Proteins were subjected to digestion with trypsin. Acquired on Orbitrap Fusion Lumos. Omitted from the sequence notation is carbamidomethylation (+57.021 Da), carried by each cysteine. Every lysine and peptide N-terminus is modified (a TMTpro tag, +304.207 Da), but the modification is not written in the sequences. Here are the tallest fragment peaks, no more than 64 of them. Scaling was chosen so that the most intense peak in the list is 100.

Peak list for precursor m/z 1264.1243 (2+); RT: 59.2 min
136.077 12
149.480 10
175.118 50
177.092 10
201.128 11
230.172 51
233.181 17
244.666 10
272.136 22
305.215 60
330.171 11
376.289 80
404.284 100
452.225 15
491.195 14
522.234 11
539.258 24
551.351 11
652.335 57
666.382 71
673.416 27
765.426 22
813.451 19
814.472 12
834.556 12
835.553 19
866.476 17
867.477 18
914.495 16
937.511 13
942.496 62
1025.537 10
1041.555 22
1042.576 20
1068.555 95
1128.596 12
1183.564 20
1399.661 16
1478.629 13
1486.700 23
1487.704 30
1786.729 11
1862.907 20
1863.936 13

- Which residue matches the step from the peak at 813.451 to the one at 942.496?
  Delta = 129.045; match: glutamate (E) (residue mass 129.043).

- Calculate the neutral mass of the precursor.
  Evaluating 2 × (m/z − 1.00728) gives 2526.234 Da.

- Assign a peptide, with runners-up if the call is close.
  VFDFEVSSEDMATLLSYNR
Probability correct: 0.99

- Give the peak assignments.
  immonium Y at 136.077 | y1 at 175.118 | y2-17 at 272.136 | tag ion at 305.215 | a1 at 376.289 | b1 at 404.284 | y3 at 452.225 | y4-17 at 522.234 | y4 at 539.258 | b2 at 551.351 | y5 at 652.335 | b3 at 666.382 | y6 at 765.426 | b4 at 813.451 | y7 at 866.476 | y7 isotope at 867.477 | a5 at 914.495 | y8 at 937.511 | b5 at 942.496 | b6 at 1041.555 | y9 at 1068.555 | b7 at 1128.596 | y10 at 1183.564 | y12 at 1399.661 | y13 at 1486.700 | y13 isotope at 1487.704

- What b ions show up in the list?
  b1, b2, b3, b4, b5, b6 and b7.

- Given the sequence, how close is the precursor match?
  Taking 1264.1209 as the calculated m/z, the error equals +2.7 ppm.

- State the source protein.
  Aldo-keto reductase family 1 member B1 (Akr1b1, P45376), residues 276 to 294.